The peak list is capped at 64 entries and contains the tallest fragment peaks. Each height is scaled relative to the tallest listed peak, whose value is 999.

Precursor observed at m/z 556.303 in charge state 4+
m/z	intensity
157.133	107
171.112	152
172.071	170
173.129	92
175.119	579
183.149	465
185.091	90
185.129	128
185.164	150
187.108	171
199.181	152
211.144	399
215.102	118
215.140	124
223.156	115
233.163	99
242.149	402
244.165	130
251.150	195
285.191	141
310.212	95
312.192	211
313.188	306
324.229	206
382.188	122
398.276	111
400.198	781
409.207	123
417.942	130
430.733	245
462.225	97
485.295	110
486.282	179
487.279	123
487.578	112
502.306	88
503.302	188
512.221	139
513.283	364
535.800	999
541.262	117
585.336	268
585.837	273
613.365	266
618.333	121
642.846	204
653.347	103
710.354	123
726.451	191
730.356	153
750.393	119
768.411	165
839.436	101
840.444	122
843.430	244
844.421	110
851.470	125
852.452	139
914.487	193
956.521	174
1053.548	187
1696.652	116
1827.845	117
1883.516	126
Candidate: YVHLPASAVDVPLLEDATRR - 99%
Modifications: none
Molecular formula: C99H160N28O30
Calculated monoisotopic mass: 2221.1855 Da
Backbone bonds with an ion: 12 of 19
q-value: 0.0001
Protein: U6 snRNA-associated Sm-like protein LSm2 (MMYC01_209416, A0A175VTM7)
Residues: 88-107
Neutral mass: 2221.183 Da
Residues the ladder does not order: Y1-H3, P5-S7, L14-E15, A17-R19
Fragment annotation: 171.112 internal AV, 175.119 y1, 183.149 internal LP-CO, 187.108 internal VD-CO, 211.144 internal LP, 215.102 internal VD, 223.156 internal HL-CO, 251.150 internal HL, 310.212 internal VPL, 324.229 internal PLL, 382.188 b3-H2O, 400.198 b3, 430.733 y7^2, 485.295 y4-H2O, 486.282 y4-NH3, 487.279 y8^2, 503.302 y4, 513.283 b4, 535.800 y9^2, 541.262 internal PASAVD, 585.336 y10^2, 585.837 y10^2 13C, 618.333 y5, 642.846 y11^2, 730.356 y6-NH3, 750.393 b7-H2O, 768.411 b7, 839.436 b8, 843.430 y7-NH3, 956.521 y8-NH3, 1053.548 b10

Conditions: The sample derives from Madurella mycetomatis. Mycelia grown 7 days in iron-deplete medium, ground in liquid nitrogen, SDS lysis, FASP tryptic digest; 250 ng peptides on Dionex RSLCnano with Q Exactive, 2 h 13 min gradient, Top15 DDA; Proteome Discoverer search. Recorded for this sample: strain: MM55; material: mycelia; treatment: iron limitation; time: 7 days; medium: iron-deplete yeast nitrogen base with glucose and glutamine, pH 6.5; extract: SDS lysate, FASP tryptic digest. Proteolysis: trypsin. Which instrument and fragmentation? Q Exactive and HCD.